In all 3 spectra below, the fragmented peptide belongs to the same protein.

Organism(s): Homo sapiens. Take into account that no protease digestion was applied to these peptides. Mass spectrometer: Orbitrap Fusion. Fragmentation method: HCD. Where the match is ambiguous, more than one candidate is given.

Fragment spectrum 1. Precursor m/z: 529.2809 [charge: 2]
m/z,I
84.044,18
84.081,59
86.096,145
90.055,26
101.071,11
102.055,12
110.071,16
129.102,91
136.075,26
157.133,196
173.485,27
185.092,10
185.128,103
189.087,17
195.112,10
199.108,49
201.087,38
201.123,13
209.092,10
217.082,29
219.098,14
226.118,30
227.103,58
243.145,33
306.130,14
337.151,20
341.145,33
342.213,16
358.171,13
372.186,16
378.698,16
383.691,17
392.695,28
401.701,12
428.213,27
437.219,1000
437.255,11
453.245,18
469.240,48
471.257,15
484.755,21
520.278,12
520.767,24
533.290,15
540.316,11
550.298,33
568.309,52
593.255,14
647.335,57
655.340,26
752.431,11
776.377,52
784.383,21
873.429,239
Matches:
1. ALPENKVSEA, almost certain
Ion assignments: 90.06 is y1 +A | 219.10 is y2 +E | 306.13 is y3 +S | 533.29 is y5 +KV | 647.34 is y6 +N | 776.38 is y7 +E | 873.43 is y8 +P | 437.22 is y8++ | 185.13 is b2 +AL | 752.43 is b7 | 484.76 is b9++ +SE | 201.09 is y2-H2O | 428.21 is y8-H2O++ | 157.13 is a2 | 520.28 is p-H2O++ | 520.77 is p-NH3++ | 189.09 is internal-SE-CO | 199.11 is internal-PE-CO | 209.09 is internal-PE-H2O | 217.08 is internal-SE | 227.10 is internal-PE | 243.15 is internal-NK | 341.15 is internal-PEN | 342.21 is internal-NKV | 372.19 is internal-ENK | 469.24 is internal-PENK | 471.26 is internal-ENKV | 568.31 is internal-PENKV | 655.34 is internal-PENKVS | 84.04 is E-H2O immonium | 84.08 is K-NH3 immonium | 86.10 is L/I immonium | 102.06 is E immonium

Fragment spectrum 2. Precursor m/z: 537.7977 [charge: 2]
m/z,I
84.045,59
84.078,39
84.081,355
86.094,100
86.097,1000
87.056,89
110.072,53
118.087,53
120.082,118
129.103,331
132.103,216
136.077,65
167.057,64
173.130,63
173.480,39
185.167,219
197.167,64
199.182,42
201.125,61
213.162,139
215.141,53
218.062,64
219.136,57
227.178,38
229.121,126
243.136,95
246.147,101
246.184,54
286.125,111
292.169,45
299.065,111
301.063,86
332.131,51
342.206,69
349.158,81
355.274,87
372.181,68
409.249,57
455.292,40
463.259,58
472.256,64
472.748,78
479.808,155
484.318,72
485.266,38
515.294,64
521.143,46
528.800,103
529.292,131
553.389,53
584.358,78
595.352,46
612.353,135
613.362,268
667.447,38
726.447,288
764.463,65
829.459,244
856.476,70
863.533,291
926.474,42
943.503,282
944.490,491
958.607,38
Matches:
1. KLLEEICNL, almost certain
Ion assignments: 132.10 is y1 +L | 246.15 is y2 +N | 349.16 is y3 +C | 355.27 is b3 +KLL | 484.32 is b4 +E | 613.36 is b5 +E | 726.45 is b6 +I | 829.46 is b7 +C | 943.50 is b8 +N | 472.26 is b8++ | 229.12 is y2-NH3 | 332.13 is y3-NH3 | 595.35 is b5-H2O | 926.47 is b8-NH3 | 528.80 is p-H2O++ | 529.29 is p-NH3++ | 199.18 is internal-LL-CO | 215.14 is internal-LE-CO | 218.06 is internal-CN | 227.18 is internal-LL | 243.14 is internal-LE | 372.18 is internal-LEE | 485.27 is internal-LLEE | 84.05 is E-H2O immonium | 84.08 is K-NH3 immonium | 86.10 is L/I immonium | 87.06 is N immonium
Probable second peptide in the scan: VIVELIYKV [z=2] - 118.09 is y1 | 213.16 is b2 | 246.18 is y2 | 409.25 is y3 | 667.45 is b6 | 764.46 is y6 | 863.53 is y7 | 958.61 is b8

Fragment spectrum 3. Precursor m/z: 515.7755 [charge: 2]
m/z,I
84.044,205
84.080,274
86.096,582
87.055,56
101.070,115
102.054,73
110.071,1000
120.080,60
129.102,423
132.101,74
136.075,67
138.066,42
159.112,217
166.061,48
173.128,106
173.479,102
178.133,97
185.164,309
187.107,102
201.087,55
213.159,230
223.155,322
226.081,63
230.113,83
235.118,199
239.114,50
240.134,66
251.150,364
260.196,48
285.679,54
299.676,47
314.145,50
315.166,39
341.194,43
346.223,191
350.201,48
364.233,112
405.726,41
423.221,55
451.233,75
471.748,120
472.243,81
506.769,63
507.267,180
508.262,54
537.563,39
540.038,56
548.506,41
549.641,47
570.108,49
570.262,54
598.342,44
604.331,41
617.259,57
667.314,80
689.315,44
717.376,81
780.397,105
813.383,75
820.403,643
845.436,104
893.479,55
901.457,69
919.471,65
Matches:
1. HLLPHTQNA, almost certain
Ion assignments: 570.26 is y5 | 667.31 is y6 +P | 780.40 is y7 +L | 893.48 is y8 +L | 251.15 is b2 +HL | 364.23 is b3 +L | 598.34 is b5 +PH | 299.68 is b5++ | 350.20 is b6++ +T | 314.15 is y3-H2O | 346.22 is b3-H2O | 341.19 is b6-H2O++ | 223.16 is a2 | 506.77 is p-H2O++ | 84.04 is Q-NH3 immonium | 86.10 is L/I immonium | 87.06 is N immonium | 101.07 is Q immonium | 110.07 is H immonium

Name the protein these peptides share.
E3 ubiquitin-protein ligase HUWE1 (HUWE1, Q7Z6Z7).